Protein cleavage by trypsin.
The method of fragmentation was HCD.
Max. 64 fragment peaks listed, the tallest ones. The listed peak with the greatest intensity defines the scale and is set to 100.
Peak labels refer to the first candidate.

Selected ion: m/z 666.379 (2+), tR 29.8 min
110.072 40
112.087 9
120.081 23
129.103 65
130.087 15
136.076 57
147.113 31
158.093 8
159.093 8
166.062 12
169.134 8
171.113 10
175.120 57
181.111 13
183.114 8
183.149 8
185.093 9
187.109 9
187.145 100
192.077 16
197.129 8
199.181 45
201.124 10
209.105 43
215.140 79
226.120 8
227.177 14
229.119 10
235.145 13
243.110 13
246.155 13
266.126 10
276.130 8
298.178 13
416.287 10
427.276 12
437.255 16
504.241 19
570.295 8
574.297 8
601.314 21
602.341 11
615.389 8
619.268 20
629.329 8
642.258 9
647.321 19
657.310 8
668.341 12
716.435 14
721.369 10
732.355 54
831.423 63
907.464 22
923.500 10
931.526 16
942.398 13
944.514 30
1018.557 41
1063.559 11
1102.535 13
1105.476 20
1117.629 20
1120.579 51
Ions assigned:
147.11 → y1
416.29 → y4
615.39 → y6
716.44 → y7
931.53 → y9
1018.56 → y10
1117.63 → y11
215.14 → b2
129.10 → y1-H2O
130.09 → y1-NH3
197.13 → b2-H2O
187.15 → a2
Peptide candidates:
* TLVSSQTAQGIVK (prob. 99%)
Modifications: none | Formula: C57H102N16O20 | Theoretical neutral mass: 1330.7456 Da | Bond coverage: 7 of 12 | Precursor neutral mass: 1330.743 Da